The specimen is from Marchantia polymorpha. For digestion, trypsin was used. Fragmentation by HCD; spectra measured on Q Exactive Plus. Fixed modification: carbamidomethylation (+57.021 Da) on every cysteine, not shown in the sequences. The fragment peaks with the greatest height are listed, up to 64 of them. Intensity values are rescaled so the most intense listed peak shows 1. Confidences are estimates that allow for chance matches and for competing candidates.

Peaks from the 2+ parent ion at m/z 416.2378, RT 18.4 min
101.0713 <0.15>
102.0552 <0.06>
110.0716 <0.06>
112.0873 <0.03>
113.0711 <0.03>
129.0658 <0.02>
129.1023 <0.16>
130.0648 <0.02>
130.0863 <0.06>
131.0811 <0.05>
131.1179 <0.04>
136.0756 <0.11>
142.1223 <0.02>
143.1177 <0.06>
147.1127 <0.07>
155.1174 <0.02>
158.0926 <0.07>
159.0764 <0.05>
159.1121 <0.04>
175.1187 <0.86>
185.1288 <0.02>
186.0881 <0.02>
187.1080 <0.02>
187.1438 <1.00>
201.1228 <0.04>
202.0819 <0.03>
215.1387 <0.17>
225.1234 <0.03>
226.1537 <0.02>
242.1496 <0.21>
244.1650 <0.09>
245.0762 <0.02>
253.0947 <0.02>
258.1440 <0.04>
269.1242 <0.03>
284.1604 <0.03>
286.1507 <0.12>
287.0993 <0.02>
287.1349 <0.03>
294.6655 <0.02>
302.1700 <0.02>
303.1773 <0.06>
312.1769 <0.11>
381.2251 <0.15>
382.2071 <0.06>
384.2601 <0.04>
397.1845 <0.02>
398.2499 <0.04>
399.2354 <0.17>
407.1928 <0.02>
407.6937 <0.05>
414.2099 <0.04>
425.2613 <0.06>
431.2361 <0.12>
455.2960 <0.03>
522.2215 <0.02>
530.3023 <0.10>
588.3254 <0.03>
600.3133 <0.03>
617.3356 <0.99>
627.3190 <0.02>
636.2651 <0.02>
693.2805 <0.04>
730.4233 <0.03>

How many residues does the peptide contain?
The peptide has 7 residues.

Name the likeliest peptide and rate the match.
#1 TLSVQQR	confident

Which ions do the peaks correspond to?
a2 187.1438, y5 617.3356, y1 175.1187, b2 215.1387, imm(Q) 101.0713, y2-NH3 286.1507, y3 431.2361, y4 530.3023, y1-NH3 158.0926, y2 303.1773, y3-NH3 414.2099, internal-SV-CO 159.1121, internal-LS 201.1228, b3-H2O 284.1604, y5-NH3 600.3133, y6 730.4233, imm(R-NH3) 112.0873, b3 302.1700, internal-SV 187.1080
Likely also present: KALAATGNDMEK, 3+, precursor 416.88. Ions: y1 147.1127, b4 384.2601, y3 407.1928, b5 455.2960, y4 522.2215, y5 636.2651